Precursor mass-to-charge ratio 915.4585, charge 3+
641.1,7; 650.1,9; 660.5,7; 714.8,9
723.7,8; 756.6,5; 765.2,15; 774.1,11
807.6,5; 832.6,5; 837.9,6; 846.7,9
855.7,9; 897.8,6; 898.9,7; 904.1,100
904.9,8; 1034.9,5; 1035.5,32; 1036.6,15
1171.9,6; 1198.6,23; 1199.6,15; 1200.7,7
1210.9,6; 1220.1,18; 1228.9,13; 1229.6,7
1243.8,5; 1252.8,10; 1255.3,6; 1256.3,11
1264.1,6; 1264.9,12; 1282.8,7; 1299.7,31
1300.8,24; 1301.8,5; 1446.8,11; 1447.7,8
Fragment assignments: 660.5 = y6; 807.6 = y7 +F; 1035.5 = y9 +NN; 1198.6 = y10 +Y; 1299.7 = y11 +T; 1446.8 = y12 +F; 650.1 = b13²⁺; 723.7 = b14²⁺ +F; 774.1 = b15²⁺ +T; 855.7 = b16²⁺ +Y; 1228.9 = b22²⁺; 1264.1 = b23²⁺ +A; 1282.8 = y11-NH3; 641.1 = b13-H2O²⁺; 765.2 = b15-H2O²⁺; 1255.3 = b23-H2O²⁺; 846.7 = b16-H2O²⁺ or b9-H2O; 1036.6 = y9 isotope; 1199.6 = y10 isotope; 1300.8 = y11 isotope; 1447.7 = y12 isotope
Ranked matches:
1. QIGVKPGSPEAYAFTYNNFEELAAK (90%)
Modifications: none; Molecular formula: C126H186N30O39; Precursor error: +1.6 ppm; Explained intensity: 53%; Backbone bonds with an ion: 8 of 24; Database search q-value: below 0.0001; Measured neutral mass: 2743.354 Da; Order not fixed by the main ion series: Q1-A13, E20-L22, A24-K25

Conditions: Organisms in this study: Bathymodiolus thermophilus and Bathymodiolus azoricus. The digesting enzyme was trypsin. The fragment scans are low resolution (about ±0.5 m/z).